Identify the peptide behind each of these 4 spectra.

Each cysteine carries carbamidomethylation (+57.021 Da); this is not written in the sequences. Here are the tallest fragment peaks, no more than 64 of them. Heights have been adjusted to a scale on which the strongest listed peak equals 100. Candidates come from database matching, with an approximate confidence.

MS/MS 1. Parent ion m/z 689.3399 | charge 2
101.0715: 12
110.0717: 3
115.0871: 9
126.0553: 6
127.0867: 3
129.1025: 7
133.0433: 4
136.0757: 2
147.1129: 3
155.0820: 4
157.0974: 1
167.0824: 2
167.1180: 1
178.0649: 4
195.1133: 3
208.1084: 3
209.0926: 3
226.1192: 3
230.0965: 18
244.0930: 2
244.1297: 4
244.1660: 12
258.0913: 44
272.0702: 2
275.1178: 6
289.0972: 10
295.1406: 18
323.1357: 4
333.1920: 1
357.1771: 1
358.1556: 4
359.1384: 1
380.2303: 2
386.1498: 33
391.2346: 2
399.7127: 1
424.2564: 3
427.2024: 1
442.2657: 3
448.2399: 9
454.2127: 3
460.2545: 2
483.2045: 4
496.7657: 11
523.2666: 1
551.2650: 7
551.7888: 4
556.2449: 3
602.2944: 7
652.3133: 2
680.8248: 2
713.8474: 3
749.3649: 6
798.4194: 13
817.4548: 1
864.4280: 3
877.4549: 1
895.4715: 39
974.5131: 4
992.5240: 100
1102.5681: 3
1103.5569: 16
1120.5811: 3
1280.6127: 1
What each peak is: y1+ 147.1129, y2+ 244.1660, y4+ 442.2657, y5+ 602.2944, y7+ 798.4194, y7++ 399.7127, y8+ 895.4715, y8++ 448.2399, y9+ 992.5240, y9++ 496.7657, y10+ 1120.5811, y11+ 1280.6127, b2+ 258.0913, b3+ 386.1498, b4+ 483.2045, y1-H2O+ 129.1025, y4-H2O+ 424.2564, y8-H2O+ 877.4549, y9-H2O+ 974.5131, y10-H2O+ 1102.5681, y10-NH3+ 1103.5569, y10-H2O++ 551.7888, a2+ 230.0965, a3+ 358.1556, precursor-NH3++ 680.8248, internal PP-CO 167.1180, internal PP 195.1133, internal QP 226.1192, internal CQ 289.0972, internal CPT 359.1384, internal PPPV 391.2346, internal PPVC 454.2127, internal PPPVC 551.2650, internal PPVCPT 652.3133, Imm-Q 101.0715, Imm-C(cam) 133.0433
ID: PCQPPPVCPTPK (99%)
Modifications: only the fixed ones

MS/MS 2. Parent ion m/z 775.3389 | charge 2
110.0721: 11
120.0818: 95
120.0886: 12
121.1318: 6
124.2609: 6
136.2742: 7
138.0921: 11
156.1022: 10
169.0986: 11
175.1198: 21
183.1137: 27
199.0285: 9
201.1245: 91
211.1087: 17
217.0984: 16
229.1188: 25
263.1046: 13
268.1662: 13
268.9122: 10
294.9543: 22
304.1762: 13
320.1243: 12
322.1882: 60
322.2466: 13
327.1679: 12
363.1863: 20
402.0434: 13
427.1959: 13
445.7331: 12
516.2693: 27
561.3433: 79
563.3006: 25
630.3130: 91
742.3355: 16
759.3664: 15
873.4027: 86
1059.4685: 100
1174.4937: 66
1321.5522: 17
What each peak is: y1+ 175.1198, y2+ 322.1882, y4+ 516.2693, y5+ 630.3130, y6+ 759.3664, y7+ 873.4027, y9+ 1059.4685, y10+ 1174.4937, y11+ 1321.5522, b2+ 229.1188, y2-H2O+ 304.1762, y6-NH3+ 742.3355, b2-H2O+ 211.1087, a2+ 201.1245, internal FD 263.1046, internal FDG 320.1243, Imm-H 110.0721, Imm-F 120.0818
ID: EVFDGENENGHFR (99%)
Modifications: none | From protein: Neuropilin-1 (NRP1, O14786)

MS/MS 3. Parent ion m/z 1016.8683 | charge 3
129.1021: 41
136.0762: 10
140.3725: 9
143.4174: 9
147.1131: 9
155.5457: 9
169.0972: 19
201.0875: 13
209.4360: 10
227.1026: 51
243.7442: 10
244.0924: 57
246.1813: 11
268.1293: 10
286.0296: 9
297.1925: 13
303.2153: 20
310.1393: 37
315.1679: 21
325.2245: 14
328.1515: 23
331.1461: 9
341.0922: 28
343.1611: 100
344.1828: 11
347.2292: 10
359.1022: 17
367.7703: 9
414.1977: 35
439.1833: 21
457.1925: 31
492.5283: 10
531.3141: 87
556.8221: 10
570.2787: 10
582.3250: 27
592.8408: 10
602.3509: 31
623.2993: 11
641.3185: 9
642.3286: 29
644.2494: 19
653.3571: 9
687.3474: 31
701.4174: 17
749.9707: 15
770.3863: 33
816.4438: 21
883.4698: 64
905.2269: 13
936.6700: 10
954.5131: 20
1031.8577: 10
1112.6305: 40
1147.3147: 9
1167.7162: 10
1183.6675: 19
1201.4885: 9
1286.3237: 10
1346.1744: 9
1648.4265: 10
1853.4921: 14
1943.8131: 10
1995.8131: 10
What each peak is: y1+ 147.1131, y2+ 246.1813, y3+ 347.2292, y5+ 531.3141, y6+ 602.3509, y7+ 701.4174, y8+ 816.4438, y11+ 1112.6305, y11++ 556.8221, y12+ 1183.6675, b2+ 244.0924, b3+ 343.1611, b4+ 414.1977, y1-H2O+ 129.1021, a3+ 315.1679, internal PAK 297.1925, internal PET-H2O 310.1393, internal PVK 325.2245, internal PET 328.1515, internal MAQ 331.1461, internal TEI 344.1828, internal PETE 457.1925, internal PETEI 570.2787, internal PAKDVA 582.3250, internal PETEIA 641.3185, internal PVKDMA 642.3286
ID: (carb)-AEVAPVKDMAQLPETEIAPAKDVAPSTVK (90%)
Modifications: carbamylation on the N-terminus | From protein: Microtubule-associated protein 4 (MAP4, P27816)

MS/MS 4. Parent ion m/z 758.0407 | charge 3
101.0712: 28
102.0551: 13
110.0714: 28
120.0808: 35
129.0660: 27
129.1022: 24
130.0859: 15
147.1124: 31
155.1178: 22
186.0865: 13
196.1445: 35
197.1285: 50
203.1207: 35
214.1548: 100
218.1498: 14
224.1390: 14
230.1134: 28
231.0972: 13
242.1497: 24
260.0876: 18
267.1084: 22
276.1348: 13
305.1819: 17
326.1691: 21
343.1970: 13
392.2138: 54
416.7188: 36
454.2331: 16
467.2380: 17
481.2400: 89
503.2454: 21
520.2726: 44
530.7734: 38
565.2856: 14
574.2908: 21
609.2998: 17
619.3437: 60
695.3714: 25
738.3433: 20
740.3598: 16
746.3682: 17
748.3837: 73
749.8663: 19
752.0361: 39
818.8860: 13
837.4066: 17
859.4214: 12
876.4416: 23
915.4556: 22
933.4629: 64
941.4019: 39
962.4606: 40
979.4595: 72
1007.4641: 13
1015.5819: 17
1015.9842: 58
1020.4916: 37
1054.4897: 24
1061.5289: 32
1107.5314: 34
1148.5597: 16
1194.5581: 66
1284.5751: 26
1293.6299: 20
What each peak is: y1+ 147.1124, y2+ 218.1498, y3+ 305.1819, y4+ 392.2138, y5+ 520.2726, y6+ 619.3437, y7+ 748.3837, y8+ 876.4416, y9+ 933.4629, y9++ 467.2380, y10+ 1020.4916, y11+ 1107.5314, y12+ 1194.5581, y13+ 1293.6299, y19++ 1015.9842, b2+ 242.1497, b3+ 343.1970, y1-H2O+ 129.1022, y1-NH3+ 130.0859, y5-NH3+ 503.2454, y8-NH3+ 859.4214, y9-H2O+ 915.4556, y19-NH3++ 1007.4641, b2-H2O+ 224.1390, b3-NH3+ 326.1691, b4-NH3+ 454.2331, b6-H2O+ 695.3714, b7-H2O++ 416.7188, b8-NH3+ 962.4606, b8-H2O++ 481.2400, b9-NH3+ 1061.5289, b9-H2O++ 530.7734, b10-NH3+ 1148.5597, b10-H2O++ 574.2908, b20-H2O++ 1054.4897, a1+ 101.0712, a2+ 214.1548, precursor-H2O+++ 752.0361, internal GQ 186.0865, internal TQ 230.1134, internal EH 267.1084, Imm-E 102.0551, Imm-H 110.0714
ID: QITQIEHEVSSSGQEVQSSAK (99%)
Modifications: none | From protein: Keratin, type I cytoskeletal 9 (KRT9, P35527)

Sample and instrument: Sampled organism(s): Homo sapiens. Fragmentation technique: HCD.